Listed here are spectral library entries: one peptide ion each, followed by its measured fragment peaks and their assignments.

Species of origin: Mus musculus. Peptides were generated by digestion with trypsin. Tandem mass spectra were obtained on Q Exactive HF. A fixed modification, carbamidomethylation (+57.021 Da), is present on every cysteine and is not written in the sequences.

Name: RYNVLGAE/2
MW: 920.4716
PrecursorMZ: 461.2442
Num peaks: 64
101.071 11
102.055 17 imm E
110.072 15
112.076 15
120.081 34
129.066 11
129.103 31
130.050 24 y1-H2O+
130.087 76
136.076 24 imm Y
147.114 23
148.061 73 y1+
157.097 24
157.134 81
159.113 11
171.113 11
173.129 5
175.108 31
175.120 29
185.092 26
185.129 34
185.165 10
187.144 38
197.129 13
199.180 9
201.123 8
203.102 19
215.140 16
219.098 15 y2+
230.151 13
244.129 27
248.161 38
268.166 13
285.228 30
286.176 10
291.044 15
329.217 7
342.141 10
357.219 56
361.245 11
388.221 5
421.222 8
430.240 6
432.283 12
434.214 27 b3+
440.252 6
472.252 10
488.265 6
503.319 8
505.289 45 a4+
533.284 56 b4+
536.245 5
559.283 84
570.338 6
604.367 30
618.372 28
623.283 43
646.360 14
672.368 100
675.388 15
703.389 71 b6+
717.449 22
735.369 8
746.425 41
Probability correct: 99%

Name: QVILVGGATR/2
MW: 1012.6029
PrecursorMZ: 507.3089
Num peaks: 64
101.071 8 a1+
102.092 21
115.051 13
120.081 29
129.066 21
129.102 27
130.086 18
131.118 5
136.076 18
143.118 6
146.061 12
147.113 27
157.097 7
173.063 17
173.128 8
174.055 25
175.119 27 y1+
178.053 8
182.129 28
183.113 19
185.092 5
185.165 19
200.140 22 a2+
208.097 8
210.026 10
210.124 19 b2-H2O+
213.124 11
213.160 7
216.130 6
217.097 6
226.119 7
227.067 6
228.134 13 b2+
229.093 17
234.124 7
245.124 8
257.091 6
262.151 100
295.129 36
314.114 7
315.176 15
323.210 6 b3-H2O+
324.192 9 b3-NH3+
331.141 7
334.105 16
425.205 16
434.198 19
445.136 6
449.240 9
461.247 49 y5+
472.288 6
517.273 9
560.315 38 y6+
581.265 18
626.244 9
631.377 7
638.290 56
643.267 8
672.401 8
673.400 39 y7+
758.295 16
785.358 11
786.486 52 y8+
831.492 10
Probability correct: 99%